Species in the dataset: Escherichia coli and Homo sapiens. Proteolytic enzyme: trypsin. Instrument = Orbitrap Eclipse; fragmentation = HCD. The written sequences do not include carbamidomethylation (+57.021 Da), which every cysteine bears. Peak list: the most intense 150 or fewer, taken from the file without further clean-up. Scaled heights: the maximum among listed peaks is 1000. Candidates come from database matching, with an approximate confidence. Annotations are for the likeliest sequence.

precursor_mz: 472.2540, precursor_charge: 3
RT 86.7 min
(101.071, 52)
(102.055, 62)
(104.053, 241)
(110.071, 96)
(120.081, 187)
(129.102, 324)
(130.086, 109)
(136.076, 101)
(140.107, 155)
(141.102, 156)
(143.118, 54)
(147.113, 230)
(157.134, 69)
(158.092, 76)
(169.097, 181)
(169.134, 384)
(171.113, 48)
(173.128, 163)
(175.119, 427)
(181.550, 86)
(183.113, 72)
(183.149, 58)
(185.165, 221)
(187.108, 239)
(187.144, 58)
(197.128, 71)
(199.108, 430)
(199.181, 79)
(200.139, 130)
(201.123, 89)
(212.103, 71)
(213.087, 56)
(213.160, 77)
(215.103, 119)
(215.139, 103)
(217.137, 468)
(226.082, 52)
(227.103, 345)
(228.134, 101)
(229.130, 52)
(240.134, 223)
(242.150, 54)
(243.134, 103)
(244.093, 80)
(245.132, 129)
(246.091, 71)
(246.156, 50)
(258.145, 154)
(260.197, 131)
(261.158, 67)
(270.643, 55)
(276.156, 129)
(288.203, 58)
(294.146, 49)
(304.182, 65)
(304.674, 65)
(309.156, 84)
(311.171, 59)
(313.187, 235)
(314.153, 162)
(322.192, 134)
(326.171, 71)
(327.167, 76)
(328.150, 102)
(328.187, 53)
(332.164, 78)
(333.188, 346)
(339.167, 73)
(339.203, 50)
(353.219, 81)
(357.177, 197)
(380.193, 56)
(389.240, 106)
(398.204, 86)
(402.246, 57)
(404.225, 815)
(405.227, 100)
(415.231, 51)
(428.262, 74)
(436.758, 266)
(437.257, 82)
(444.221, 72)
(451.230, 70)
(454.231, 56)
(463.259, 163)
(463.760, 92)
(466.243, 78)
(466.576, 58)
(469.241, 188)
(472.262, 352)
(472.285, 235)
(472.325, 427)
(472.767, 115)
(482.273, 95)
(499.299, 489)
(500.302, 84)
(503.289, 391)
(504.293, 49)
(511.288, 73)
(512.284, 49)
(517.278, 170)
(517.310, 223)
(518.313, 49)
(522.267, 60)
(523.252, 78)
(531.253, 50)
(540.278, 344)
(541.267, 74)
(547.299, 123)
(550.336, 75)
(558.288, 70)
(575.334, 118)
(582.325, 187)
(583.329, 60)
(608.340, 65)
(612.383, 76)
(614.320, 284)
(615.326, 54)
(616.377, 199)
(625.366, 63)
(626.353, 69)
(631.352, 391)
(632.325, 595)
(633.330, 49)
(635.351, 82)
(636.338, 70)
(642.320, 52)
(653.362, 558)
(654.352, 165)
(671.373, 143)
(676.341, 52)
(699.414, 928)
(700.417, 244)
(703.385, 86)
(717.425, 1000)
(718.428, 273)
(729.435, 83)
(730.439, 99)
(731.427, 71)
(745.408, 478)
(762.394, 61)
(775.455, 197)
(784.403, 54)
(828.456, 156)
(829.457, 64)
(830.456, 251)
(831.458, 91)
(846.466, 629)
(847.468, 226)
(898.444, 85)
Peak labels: 404.225 y4, 653.362 b8, 499.299 y5-H2O, 175.119 y1, 631.352 y6, 333.188 y3, 614.320 y6-NH3, 104.053 imm. M, 517.310 y5, 240.134 int PAA, 469.241 int PAASAA, 582.325 b7, 405.227 y4 isotope, 398.204 int PAASA, 898.444 b10, 500.302 y5-H2O isotope, 635.351 b8-H2O, 353.219 b4, 158.092 y1-NH3, 327.167 int PAAS, 511.288 b6, 444.221 y9-NH3++, 558.288 y12-H2O++, 625.366 a8, 762.394 y7, 583.329 b7 isotope, 183.149 a2, 784.403 b9, 615.326 y6-NH3 isotope, 229.130 y2-NH3, 246.156 y2, 518.313 y5 isotope
Best hit: IPAASAAAMNLASAR (confidence 99%)
Error: +0.2 ppm
Bonds covered: 10 of 14
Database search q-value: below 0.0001
Source protein: Serine/arginine repetitive matrix protein 2 (SRRM2, Q9UQ35)
Observed mass: 1413.740 Da
Stretches of unproven order: I1-A4, S5-A6
Probable second peptide in the scan: IMSIPNLR, 2+, precursor 472.27. Ions: 245.132 b2, 288.203 y2, 332.164 b3, 402.246 y3, 612.383 y5, 699.414 y6, 830.456 y7